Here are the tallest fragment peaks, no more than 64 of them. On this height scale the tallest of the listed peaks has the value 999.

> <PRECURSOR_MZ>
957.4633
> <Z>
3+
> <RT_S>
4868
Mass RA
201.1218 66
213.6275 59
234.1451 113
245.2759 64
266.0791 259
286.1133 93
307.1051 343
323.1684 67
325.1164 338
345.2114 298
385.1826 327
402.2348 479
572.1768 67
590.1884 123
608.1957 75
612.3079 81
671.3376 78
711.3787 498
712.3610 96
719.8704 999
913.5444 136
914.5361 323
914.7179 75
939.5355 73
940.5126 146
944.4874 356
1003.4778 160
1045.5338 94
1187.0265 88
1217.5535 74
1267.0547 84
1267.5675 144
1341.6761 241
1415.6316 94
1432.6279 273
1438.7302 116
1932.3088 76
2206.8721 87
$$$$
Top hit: SEEKEGEISLDTNPPQATPLNSMPASK (confidence 0.90)
Calculated mass: 2869.3651 Da | Explained intensity: 45% | Backbone bonds with an ion: 7 of 26 | Protein's organism: Nematostella vectensis | Precursor neutral mass: 2869.368 Da | Residues the ladder does not order: S1-D11, T12-N13, P15-A17, P19-M23, P24-A25, S26-K27
Labelled peaks: 234.1451 (y_2+), 402.2348 (y_4+), 944.4874 (y_9+), 1045.5338 (y_10+), 1341.6761 (y_13+), 671.3376 (y_13++), 1438.7302 (y_14+), 719.8704 (y_14++), 1217.5535 (b_11+), 1432.6279 (b_13+), 1415.6316 (b_13-NH3+), 1003.4778 (b_19-H2O++), 201.1218 (int. IS), 323.1684 (int. PPQ)

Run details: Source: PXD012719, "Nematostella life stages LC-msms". The analysed material came from Nematostella vectensis. For digestion, trypsin was used. Spectra were recorded on Q Exactive using HCD fragmentation.